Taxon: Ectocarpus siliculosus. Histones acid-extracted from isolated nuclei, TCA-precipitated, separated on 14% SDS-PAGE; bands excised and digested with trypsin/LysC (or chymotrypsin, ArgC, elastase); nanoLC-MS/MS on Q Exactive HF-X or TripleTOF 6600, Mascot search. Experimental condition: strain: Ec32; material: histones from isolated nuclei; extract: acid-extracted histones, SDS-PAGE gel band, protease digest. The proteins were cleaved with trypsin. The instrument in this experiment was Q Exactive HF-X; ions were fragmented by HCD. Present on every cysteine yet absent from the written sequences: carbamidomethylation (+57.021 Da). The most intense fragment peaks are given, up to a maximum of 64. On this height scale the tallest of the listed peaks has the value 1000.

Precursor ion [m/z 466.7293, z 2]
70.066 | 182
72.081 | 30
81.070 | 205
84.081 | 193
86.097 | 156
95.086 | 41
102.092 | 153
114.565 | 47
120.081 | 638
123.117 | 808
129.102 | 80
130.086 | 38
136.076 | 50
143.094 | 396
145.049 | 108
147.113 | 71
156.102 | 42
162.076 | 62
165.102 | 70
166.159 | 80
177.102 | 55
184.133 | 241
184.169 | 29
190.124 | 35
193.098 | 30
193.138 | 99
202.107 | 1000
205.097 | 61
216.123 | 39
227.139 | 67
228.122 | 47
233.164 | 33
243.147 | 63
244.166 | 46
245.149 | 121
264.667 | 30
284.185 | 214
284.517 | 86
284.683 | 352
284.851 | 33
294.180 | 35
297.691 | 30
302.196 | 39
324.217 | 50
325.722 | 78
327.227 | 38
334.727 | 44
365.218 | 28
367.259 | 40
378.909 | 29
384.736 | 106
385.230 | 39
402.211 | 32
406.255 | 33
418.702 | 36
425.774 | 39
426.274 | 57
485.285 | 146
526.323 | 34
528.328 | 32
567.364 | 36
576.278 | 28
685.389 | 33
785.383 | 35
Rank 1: FGSFEAFK (strong)
PTMs: none | Elemental formula: C46H61N9O12 | Calculated monoisotopic mass: 931.4440 Da | Explained intensity: 17% | Cleavages seen: 5 of 7 | Measured neutral mass: 931.444 Da
Annotated peaks: 147.11 y1+ | 294.18 y2+ | 365.22 y3+ | 785.38 y7+ | 205.10 b2+ | 129.10 y1-H2O+ | 130.09 y1-NH3+ | 177.10 a2+ | 84.08 imm. K-NH3 | 120.08 imm. F